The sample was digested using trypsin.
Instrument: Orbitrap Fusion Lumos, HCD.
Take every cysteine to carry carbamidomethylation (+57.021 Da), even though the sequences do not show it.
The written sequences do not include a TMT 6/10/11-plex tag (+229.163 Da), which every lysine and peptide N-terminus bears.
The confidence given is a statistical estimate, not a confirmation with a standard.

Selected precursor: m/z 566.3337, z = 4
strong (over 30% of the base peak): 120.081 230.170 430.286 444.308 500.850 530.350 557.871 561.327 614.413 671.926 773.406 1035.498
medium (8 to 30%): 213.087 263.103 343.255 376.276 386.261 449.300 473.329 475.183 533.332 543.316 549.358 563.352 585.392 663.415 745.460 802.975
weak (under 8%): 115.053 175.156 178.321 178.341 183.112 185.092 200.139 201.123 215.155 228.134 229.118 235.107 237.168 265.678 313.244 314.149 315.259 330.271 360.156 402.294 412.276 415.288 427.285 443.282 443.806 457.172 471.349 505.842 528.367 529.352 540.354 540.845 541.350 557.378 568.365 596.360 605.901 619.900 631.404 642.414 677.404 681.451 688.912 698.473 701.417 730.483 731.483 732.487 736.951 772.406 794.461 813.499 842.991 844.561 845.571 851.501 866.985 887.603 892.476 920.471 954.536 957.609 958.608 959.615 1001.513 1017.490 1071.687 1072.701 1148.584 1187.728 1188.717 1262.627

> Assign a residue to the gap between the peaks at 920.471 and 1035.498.
The match is aspartate (D): gap 115.027, residue mass 115.027.

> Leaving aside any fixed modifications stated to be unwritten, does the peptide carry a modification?
No modifications to list.

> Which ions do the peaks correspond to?
y1+ +K at 376.276; y2+ +P at 473.329; y2++ at 237.168; y3+ +G at 530.350; y3++ at 265.678; y4+ +K at 887.603; y4++ at 444.308; y5++ +L at 500.850; y6++ +N at 557.871; y7++ +L at 614.413; y8++ +D at 671.926; y9++ +F at 745.460; y10++ +D at 802.975; y11++ +P at 851.501; b1+ +I at 343.255; b2+ +S at 430.286; b3+ +M at 561.327; b5+ +PD at 773.406; b6+ +F at 920.471; b7+ +D at 1035.498; b8+ +L at 1148.584; b9+ +N at 1262.627; b11++ +LK at 866.985; y6-NH3++ at 549.358; y7-NH3++ at 605.901; y8-NH3++ at 663.415; y9-NH3++ at 736.951; y10-NH3++ at 794.461; y11-NH3++ at 842.991; b2-H2O+ at 412.276; b3-H2O+ at 543.316; b7-H2O+ at 1017.490; a1+ at 315.259; a2+ at 402.294; a3+ at 533.332; a6+ at 892.476; PD-CO internal at 185.092; LN-CO internal at 200.139; DL-CO internal at 201.123; PD internal at 213.087; LN internal at 228.134; DL internal at 229.118; DF-CO internal at 235.107; DF internal at 263.103; PDF internal at 360.156; KG internal at 415.288; LK internal at 471.349; PDFD internal at 475.183; LKG internal at 528.367; NLK internal at 585.392; NLKG internal at 642.414; LNLK internal at 698.473; immonium F at 120.081; cleaved tag at 230.170

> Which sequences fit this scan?
  ISMPDFDLNLKGPK: 0.99